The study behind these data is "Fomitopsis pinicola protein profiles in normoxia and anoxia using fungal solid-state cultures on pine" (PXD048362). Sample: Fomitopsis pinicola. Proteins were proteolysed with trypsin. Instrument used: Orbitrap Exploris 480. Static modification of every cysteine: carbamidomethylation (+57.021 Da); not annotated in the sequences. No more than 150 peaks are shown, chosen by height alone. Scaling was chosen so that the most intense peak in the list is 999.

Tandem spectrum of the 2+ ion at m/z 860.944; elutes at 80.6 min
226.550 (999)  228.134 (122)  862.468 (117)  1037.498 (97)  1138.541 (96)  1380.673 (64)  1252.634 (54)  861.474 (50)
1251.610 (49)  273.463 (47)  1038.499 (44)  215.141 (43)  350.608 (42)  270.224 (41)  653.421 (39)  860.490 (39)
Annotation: y10 = 1037.498, y11 = 1138.541, y12 = 1251.610, y13 = 1380.673, b3 = 228.134, y10 isotope = 1038.499
Matches:
- GGLLELTGCVTSLDGTK (0.90)
Modifications: only the fixed ones
Calculated mass: 1719.8713 Da
Explained intensity: 24%
Precursor neutral mass: 1719.873 Da